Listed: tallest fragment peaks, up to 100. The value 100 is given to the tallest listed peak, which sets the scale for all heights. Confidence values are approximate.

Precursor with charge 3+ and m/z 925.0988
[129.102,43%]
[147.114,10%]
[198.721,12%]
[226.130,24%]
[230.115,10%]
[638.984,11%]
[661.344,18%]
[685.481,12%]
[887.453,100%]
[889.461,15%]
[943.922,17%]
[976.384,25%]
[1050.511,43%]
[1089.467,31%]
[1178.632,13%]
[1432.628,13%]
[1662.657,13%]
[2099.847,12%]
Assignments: y1 +K 147.114 | y6 661.344 | y8 +PE 887.453 | y9 +Y 1050.511 | b9 976.384 | b10 +I 1089.467 | b13 +TQN 1432.628 | b16++ +YKY 943.922 | a2 129.102 | int(TQ) 230.115
First choice: GVGSDRC[Carbamidomethyl]EDITQNYKYPEGSLQEK (prob. 0.90)
Modified residues: carbamidomethylation on C7; Elemental formula: C116H181N33O44S; Mass error: +3.1 ppm; Matched intensity: 74%; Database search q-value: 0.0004; Protein match: Protein 4.2 (EPB42, P16452); Species: Homo sapiens; Stretches of unproven order: G1-D9, T11-N13, Y14-K15, P17-E18, G19-E23

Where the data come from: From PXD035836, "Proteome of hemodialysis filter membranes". In terms of species, the sample is from Homo sapiens. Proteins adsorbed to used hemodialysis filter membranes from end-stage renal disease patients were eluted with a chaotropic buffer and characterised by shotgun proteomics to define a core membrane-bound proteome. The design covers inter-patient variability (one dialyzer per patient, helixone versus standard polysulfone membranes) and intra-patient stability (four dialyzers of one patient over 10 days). Recorded for this sample: material: hemodialysis membrane eluate; clinical group: end stage renal disease; treatment: hemodialysis; extract: chaotropic buffer elution; time: day 5; method: Orbitrap Exploris 480 with FAIMS. The peptides come from proteins digested with trypsin. Ion dissociation was performed by HCD.